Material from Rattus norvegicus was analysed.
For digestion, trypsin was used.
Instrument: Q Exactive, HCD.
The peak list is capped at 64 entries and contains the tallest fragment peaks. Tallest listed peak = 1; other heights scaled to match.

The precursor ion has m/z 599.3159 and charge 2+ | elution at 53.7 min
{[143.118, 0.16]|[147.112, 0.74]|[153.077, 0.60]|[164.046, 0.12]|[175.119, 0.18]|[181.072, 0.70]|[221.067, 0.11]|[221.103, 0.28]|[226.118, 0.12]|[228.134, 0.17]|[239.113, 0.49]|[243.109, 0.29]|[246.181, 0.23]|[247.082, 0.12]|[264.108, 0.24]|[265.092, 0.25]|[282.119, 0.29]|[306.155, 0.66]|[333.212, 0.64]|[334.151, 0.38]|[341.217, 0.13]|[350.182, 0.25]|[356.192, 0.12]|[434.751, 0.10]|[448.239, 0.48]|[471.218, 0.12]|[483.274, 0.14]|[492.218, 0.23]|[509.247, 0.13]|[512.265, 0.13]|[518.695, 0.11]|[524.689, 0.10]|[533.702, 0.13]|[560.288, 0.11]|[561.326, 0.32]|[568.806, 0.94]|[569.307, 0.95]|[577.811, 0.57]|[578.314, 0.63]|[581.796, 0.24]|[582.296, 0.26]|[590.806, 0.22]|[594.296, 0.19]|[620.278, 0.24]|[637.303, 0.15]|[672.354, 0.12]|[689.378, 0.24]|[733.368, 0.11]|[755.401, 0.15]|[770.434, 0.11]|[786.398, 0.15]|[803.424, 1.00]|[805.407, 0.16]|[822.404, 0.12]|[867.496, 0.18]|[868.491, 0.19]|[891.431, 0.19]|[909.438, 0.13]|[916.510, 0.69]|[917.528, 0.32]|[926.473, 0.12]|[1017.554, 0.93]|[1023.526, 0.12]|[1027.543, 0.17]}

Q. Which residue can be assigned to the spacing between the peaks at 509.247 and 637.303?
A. Observed difference: 128.056. Matching residue: glutamine (Q). Residue mass: 128.059.

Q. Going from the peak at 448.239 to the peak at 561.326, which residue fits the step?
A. The gap comes to 113.087. The residue that fits is leucine or isoleucine (L/I), residue mass 113.084.

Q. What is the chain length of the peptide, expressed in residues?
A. The peptide has 10 residues.

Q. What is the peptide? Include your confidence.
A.
1) [Carbamyl]-HTLNQIDSVK [90%]

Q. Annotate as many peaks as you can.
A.
  147.112 y1
  246.181 y2
  333.212 y3
  448.239 y4
  561.326 y5
  689.378 y6
  803.424 y7
  916.510 y8
  1017.554 y9
  181.072 b1
  282.119 b2
  509.247 b4
  637.303 b5
  672.354 y6-NH3
  786.398 y7-NH3
  264.108 b2-H2O
  492.218 b4-NH3
  620.278 b5-NH3
  733.368 b6-NH3
  153.077 a1
  590.806 parent-NH3 2+
  228.134 LN internal
  243.109 NQ internal
  356.192 LNQ internal
  471.218 NQID internal

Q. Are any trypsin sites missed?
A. No missed cleavages.

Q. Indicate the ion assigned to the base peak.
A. m/z 803.424 is y7: the last 7 residues (NQIDSVK), charge 1+.

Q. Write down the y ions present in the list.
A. y1, y2, y3, y4, y5, y6, y7, y8 and y9.